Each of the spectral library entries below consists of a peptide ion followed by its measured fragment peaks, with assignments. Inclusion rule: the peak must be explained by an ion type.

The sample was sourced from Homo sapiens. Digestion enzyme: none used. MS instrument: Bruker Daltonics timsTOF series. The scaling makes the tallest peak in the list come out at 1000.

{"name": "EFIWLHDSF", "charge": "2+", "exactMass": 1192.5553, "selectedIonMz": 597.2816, "ions": [[249.120,144,"a2"],[251.146,39,"int. LH"],[277.111,44,"b2"],[366.172,145,"int. LHD"],[372.192,36,"b3-H2O"],[437.225,148,"int. WLH"],[487.187,34,"y4-H2O"],[505.198,690,"y4"],[552.254,90,"int. WLHD"],[558.265,94,"b4-H2O"],[618.283,575,"y5"],[786.332,143,"y6-H2O"],[804.365,1000,"y6"],[899.439,54,"y7-H2O"],[917.440,631,"y7"],[1010.461,70,"b8-H2O"]]}
Confidence: confident, 99%

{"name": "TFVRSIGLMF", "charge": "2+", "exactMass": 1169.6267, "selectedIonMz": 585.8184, "ions": [[297.125,15,"y2"],[676.419,49,"a6"],[704.402,36,"b6"],[733.435,27,"a7"],[761.427,372,"b7"],[823.443,67,"y7"],[846.514,421,"a8"],[874.511,1000,"b8"],[904.508,27,"y8-H2O"],[922.514,102,"y8"],[977.552,186,"a9"],[1005.549,444,"b9"]]}
Confidence: confident, 99%